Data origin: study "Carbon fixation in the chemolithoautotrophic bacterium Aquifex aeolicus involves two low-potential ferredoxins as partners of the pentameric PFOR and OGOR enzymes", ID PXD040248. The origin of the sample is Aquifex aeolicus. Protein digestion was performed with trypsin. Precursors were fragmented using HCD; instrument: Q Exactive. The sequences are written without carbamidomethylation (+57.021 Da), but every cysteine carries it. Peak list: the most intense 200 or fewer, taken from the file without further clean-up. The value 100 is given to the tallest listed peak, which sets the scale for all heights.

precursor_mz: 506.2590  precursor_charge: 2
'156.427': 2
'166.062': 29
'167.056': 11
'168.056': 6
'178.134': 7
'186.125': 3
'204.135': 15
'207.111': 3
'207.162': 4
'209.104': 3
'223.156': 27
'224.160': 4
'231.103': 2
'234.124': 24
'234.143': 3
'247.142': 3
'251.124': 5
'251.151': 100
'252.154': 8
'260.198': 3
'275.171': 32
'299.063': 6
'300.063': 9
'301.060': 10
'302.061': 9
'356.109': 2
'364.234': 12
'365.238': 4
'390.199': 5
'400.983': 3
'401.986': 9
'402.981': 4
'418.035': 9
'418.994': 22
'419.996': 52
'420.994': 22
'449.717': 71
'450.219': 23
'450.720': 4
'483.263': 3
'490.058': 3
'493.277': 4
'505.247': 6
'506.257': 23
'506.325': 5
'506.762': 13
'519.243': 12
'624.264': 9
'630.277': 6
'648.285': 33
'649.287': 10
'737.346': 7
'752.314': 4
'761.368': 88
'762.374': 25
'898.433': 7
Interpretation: LHIEEDAGK (prob. 75%); alternatively LHLEEDAGK (prob. 25%)
Precursor neutral mass: 1010.503 Da
Peak labels (first sequence):
  204.135 y2
  275.171 y3
  390.199 y4
  519.243 y5
  648.285 y6
  761.368 y7
  898.433 y8
  449.717 y8 2+
  251.151 b2
  364.234 b3
  493.277 b4
  247.142 b4 2+
  737.346 b6
  186.125 y2-H2O
  630.277 y6-H2O
  223.156 a2
  506.257 parent 2+
  224.160 a2 isotope
  252.154 b2 isotope
  365.238 b3 isotope
  450.219 y8 2+ isotope
  450.720 y8 2+ 2nd isotope
  506.762 parent 2+ isotope
  649.287 y6 isotope
  762.374 y7 isotope